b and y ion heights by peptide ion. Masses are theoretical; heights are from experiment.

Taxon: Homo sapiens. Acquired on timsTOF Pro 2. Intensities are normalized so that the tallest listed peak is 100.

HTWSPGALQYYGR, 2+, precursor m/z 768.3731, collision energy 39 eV
239.114 | 97 "b2"
425.193 | 62 "b3"
512.225 | 67 "b4"
686.326 | 49 "y5"
737.337 | 100 "b7"
799.410 | 71 "y6"
1024.521 | 61 "y9"
1111.553 | 10 "y10"
1141.542 | 43 "b10"
1297.632 | 34 "y11"

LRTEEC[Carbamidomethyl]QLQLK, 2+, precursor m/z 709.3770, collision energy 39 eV
260.197 | 76 "y2"
388.255 | 49 "y3"
501.340 | 29 "y4"
629.325 | 64 "b5"
789.356 | 14 "b6"
789.429 | 40 "y6"
917.415 | 100 "b7"
1030.499 | 43 "b8"
1047.514 | 29 "y8"
1148.562 | 47 "y9"
1158.557 | 42 "b9"
1271.641 | 44 "b10"

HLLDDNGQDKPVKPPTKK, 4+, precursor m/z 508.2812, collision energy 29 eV
251.150 | 70 "b2"
275.208 | 41 "y2"
285.684 | 55 "y5++"
364.234 | 52 "b3"
376.255 | 42 "y3"
447.792 | 61 "y8++"
473.308 | 44 "y4"
479.261 | 44 "b4"
511.840 | 45 "y9++"
569.353 | 32 "y10++"
570.361 | 52 "y5"
594.288 | 69 "b5"
661.893 | 100 "y12++"
666.831 | 47 "b12++"
698.456 | 40 "y6"
708.331 | 25 "b6"
718.915 | 58 "y13++"
730.878 | 42 "b13++"
765.353 | 23 "b7"
797.524 | 28 "y7"
833.942 | 82 "y15++"
890.484 | 47 "y16++"
893.411 | 33 "b8"
894.577 | 32 "y8"
1008.438 | 11 "b9"
1022.672 | 34 "y9"
1136.533 | 31 "b10"
1332.654 | 37 "b12"

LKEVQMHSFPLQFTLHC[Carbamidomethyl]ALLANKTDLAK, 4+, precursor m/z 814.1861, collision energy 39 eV
242.186 | 50 "b2"
331.234 | 75 "y3"
371.229 | 68 "b3"
433.731 | 94 "b7++"
470.297 | 46 "b4"
477.247 | 100 "b8++"
550.781 | 62 "b9++"
598.356 | 73 "b5"
659.363 | 39 "y12++"
675.404 | 30 "y6"
727.893 | 28 "y13++"
729.396 | 91 "b6"
784.435 | 41 "y14++"
789.446 | 30 "y7"
793.413 | 75 "b13++"
834.959 | 52 "y15++"
860.484 | 94 "y8"
866.455 | 20 "b7"
900.479 | 51 "b15++"
908.493 | 59 "y16++"
972.522 | 52 "y17++"
973.568 | 17 "y9"
1029.064 | 45 "y18++"
1077.591 | 41 "y19++"
1086.652 | 27 "y10"
1100.556 | 51 "b9"
1157.689 | 47 "y11"
1197.627 | 69 "b20++"
1233.145 | 56 "b21++"
1317.719 | 30 "y12"
1454.778 | 18 "y13"

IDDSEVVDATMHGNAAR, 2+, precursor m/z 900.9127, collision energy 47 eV
344.145 | 31 "b3"
431.177 | 32 "b4"
431.236 | 51 "y4"
488.258 | 50 "y5"
560.220 | 43 "b5"
625.316 | 100 "y6"
659.288 | 22 "b6"
756.357 | 80 "y7"
758.357 | 21 "b7"
857.405 | 24 "y8"
873.384 | 22 "b8"
928.442 | 97 "y9"
1043.469 | 26 "y10"
1045.468 | 59 "b10"
1142.537 | 29 "y11"
1241.606 | 23 "y12"
1313.568 | 5 "b12"
1370.648 | 5 "y13"
1484.632 | 11 "b14"
1626.706 | 26 "b16"
1687.734 | 5 "y16"

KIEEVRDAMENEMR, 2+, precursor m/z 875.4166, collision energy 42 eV
306.159 | 100 "y2"
500.271 | 68 "b4"
549.245 | 91 "y4"
870.468 | 82 "b7"
880.365 | 25 "y7"
1575.714 | 10 "b13"

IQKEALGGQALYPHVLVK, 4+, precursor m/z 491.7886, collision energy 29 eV
458.334 | 100 "y4"
685.377 | 41 "b13++"
692.445 | 72 "y6"
803.441 | 46 "b15++"
855.509 | 32 "y7"
968.593 | 54 "y8"
1039.630 | 62 "y9"